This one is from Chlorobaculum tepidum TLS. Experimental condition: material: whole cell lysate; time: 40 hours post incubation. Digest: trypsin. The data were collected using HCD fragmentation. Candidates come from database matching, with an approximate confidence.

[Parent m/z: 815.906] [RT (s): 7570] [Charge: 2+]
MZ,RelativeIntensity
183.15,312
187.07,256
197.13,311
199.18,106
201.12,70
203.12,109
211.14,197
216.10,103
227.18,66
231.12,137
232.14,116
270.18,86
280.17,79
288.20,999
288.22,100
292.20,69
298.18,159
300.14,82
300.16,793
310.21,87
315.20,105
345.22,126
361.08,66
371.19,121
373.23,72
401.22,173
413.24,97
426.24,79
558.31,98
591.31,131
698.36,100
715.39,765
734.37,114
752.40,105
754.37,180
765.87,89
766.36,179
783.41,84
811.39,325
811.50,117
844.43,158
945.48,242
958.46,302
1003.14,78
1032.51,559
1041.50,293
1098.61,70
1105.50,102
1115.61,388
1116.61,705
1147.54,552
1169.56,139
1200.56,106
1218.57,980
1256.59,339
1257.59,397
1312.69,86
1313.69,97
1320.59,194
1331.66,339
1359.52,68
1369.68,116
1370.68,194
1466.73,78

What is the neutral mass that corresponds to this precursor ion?
Take the m/z, subtract 1.00728, multiply what remains by 2, and you get 1629.797 Da.

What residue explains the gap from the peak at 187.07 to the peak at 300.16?
Subtraction gives 113.09, which matches the residue mass of leucine or isoleucine (L/I) (113.08).

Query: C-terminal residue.
R (arginine).

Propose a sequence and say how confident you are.
DAIIADSTEPSWLGR [99%]

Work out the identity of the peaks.
  187.07 b2+
  232.14 y2+
  300.16 b3+
  345.22 y3+
  413.24 b4+
  698.36 y6-NH3+
  715.39 y6+
  844.43 y7+
  945.48 y8+
  1032.51 y9+
  1147.54 y10+
  1200.56 y11-H2O+
  1218.57 y11+
  1331.66 y12+
Probable second peptide in the scan: VPLSQM[Oxidation]FGYSTDLR, charge 2, m/z 815.40; its peaks: b2+ 197.13, y2+ 288.20, b3+ 310.21, y5+ 591.31, y6+ 754.37, y7+ 811.39, y8+ 958.46, y9+ 1105.50, y11+ 1320.59